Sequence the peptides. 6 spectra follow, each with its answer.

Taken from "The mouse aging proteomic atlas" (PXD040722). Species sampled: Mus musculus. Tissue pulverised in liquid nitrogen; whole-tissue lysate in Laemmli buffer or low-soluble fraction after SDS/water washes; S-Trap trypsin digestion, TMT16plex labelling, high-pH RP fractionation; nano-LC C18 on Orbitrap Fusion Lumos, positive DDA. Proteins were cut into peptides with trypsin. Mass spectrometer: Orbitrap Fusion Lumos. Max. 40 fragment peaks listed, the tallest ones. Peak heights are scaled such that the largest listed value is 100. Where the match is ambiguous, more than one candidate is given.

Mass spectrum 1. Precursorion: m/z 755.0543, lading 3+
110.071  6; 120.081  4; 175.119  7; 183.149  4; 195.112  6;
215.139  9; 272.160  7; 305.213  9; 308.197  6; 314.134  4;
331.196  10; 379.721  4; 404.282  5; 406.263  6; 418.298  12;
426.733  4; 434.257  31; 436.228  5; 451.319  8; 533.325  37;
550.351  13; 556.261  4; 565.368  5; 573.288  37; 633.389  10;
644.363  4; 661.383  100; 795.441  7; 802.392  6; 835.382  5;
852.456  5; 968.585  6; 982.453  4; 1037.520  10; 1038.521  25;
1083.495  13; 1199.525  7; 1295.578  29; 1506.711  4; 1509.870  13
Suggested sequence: (tmtpro)-EVQPPLPDTFFDHFNR (very high, 99%)
PTMs: a TMTpro tag on the N-terminus | Calculated monoisotopic mass: 2262.1394 Da | Precursor mass error: +0.7 ppm | Share of listed intensity explained: 66% | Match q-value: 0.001
Ions assigned: 110.071 immonium H, 120.081 immonium F, 175.119 y1, 195.112 internal-PP, 305.213 intact tag, 308.197 internal-PPL, 314.134 internal-PDT, 406.263 a1, 434.257 b1, 436.228 y3, 533.325 b2, 556.261 y4-17, 573.288 y4, 633.389 a3, 661.383 b3, 835.382 y6, 982.453 y7, 1083.495 y8, 1295.578 y10

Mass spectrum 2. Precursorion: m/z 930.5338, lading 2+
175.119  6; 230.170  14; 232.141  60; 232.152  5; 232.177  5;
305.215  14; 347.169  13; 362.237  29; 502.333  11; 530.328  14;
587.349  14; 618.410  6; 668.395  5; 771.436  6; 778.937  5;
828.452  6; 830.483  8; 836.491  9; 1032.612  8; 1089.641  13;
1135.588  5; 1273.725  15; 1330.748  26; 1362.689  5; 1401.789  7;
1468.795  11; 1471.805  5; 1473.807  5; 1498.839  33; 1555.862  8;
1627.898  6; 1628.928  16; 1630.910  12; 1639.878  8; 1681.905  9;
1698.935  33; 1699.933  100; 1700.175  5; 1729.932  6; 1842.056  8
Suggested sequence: (tmtpro)-GPAGPSGPVGK(tmtpro)DGR (very high, 99%)
PTMs: a TMTpro tag on the N-terminus and a TMTpro tag on K11 | Calculated monoisotopic mass: 1859.0510 Da | Precursor mass error: +1.1 ppm | Share of listed intensity explained: 52% | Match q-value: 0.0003
Ions assigned: 175.119 y1, 232.141 y2, 305.215 intact tag, 347.169 y3, 362.237 b1, 502.333 a3, 530.328 b3, 587.349 b4, 771.436 b6, 828.452 b7, 836.491 y5, 1032.612 y7, 1089.641 y8, 1273.725 y10, 1330.748 y11, 1401.789 y12, 1498.839 y13, 1628.928 b12

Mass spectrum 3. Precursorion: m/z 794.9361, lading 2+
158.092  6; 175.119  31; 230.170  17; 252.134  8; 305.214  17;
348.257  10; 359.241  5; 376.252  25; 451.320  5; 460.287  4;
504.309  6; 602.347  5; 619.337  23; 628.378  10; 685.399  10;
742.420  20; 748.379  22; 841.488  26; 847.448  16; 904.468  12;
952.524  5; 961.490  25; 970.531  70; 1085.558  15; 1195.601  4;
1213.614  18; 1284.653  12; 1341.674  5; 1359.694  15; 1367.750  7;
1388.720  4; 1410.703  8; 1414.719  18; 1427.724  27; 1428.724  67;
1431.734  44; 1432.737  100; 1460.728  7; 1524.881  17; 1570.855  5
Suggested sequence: (tmtpro)-AQDEVGGPATALR (very high, 99%)
PTMs: a TMTpro tag on the N-terminus | Calculated monoisotopic mass: 1587.8541 Da | Precursor mass error: +2.2 ppm | Share of listed intensity explained: 51% | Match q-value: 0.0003
Ions assigned: 158.092 y1-17, 175.119 y1, 305.214 intact tag, 348.257 a1, 359.241 y3, 376.252 b1, 460.287 y4, 504.309 b2, 619.337 b3, 628.378 y6, 685.399 y7, 742.420 y8, 748.379 b4, 841.488 y9, 847.448 b5, 904.468 b6, 952.524 y10-18, 961.490 b7, 970.531 y10, 1085.558 y11, 1195.601 y12-18, 1213.614 y12

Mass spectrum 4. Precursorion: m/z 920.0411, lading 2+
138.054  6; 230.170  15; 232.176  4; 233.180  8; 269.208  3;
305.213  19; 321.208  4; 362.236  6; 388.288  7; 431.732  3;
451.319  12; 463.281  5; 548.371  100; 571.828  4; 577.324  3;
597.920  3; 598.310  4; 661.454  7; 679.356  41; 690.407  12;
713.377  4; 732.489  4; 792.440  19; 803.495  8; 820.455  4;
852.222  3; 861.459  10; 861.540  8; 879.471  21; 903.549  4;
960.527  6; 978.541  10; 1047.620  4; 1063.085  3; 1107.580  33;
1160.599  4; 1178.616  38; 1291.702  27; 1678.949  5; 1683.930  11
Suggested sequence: (tmtpro)-GTTDLSVEALPK(tmtpro) (very high, 99%)
PTMs: a TMTpro tag on the N-terminus and a TMTpro tag on K12 | Calculated monoisotopic mass: 1838.0646 Da | Precursor mass error: +1.6 ppm | Share of listed intensity explained: 75% | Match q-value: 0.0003
Ions assigned: 305.213 intact tag, 362.236 b1, 451.319 y1, 463.281 b2, 548.371 y2, 661.454 y3, 679.356 b4, 732.489 y4, 792.440 b5, 861.459 b6-18, 861.540 y5, 879.471 b6, 960.527 b7-18, 978.541 b7, 1107.580 b8, 1160.599 b9-18, 1178.616 b9, 1291.702 b10

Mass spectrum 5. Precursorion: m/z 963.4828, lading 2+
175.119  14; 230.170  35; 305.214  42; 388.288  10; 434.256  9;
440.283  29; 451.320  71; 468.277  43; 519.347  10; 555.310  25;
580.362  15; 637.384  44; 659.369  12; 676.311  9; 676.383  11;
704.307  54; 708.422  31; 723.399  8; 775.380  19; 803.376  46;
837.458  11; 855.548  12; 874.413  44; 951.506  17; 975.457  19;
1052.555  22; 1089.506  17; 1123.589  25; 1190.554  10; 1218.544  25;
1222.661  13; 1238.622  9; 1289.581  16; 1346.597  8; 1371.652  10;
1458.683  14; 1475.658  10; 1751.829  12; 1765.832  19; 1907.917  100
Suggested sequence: [+304.2071]-YSC[+45.9877]VATNEAGEK[+304.2071] (high, 90%)
Ions assigned: 305.214 intact tag, 440.283 a1, 451.320 y1, 468.277 b1, 555.310 b2, 580.362 y2, 637.384 y3, 676.311 a3, 704.307 b3, 708.422 y4, 775.380 a4, 803.376 b4, 837.458 y5, 874.413 b5, 951.506 y6, 975.457 b6, 1052.555 y7, 1089.506 b7, 1123.589 y8, 1190.554 a8, 1218.544 b8, 1222.661 y9, 1289.581 b9, 1346.597 b10, 1371.652 y10, 1458.683 y11, 1475.658 b11

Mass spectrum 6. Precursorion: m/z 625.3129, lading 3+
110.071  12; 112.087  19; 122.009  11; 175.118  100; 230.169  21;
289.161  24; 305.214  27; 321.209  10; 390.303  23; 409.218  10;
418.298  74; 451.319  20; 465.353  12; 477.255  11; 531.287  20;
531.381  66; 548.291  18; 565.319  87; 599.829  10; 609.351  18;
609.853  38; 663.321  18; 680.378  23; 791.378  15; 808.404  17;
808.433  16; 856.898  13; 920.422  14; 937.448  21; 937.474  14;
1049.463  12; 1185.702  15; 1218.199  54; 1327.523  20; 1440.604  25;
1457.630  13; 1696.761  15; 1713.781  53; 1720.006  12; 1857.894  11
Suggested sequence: [+304.2071]-ILC[+45.9877]QEEQDAYRR (high, 90%)
Ions assigned: 112.087 immonium R-17, 175.118 y1, 305.214 intact tag, 390.303 a1, 418.298 b1, 477.255 y3-17, 531.381 b2, 548.291 y4-17, 565.319 y4, 663.321 y5-17, 680.378 b3, 791.378 y6-17, 808.404 y6, 808.433 b4, 920.422 y7-17, 937.448 y7, 937.474 b5, 1049.463 y8-17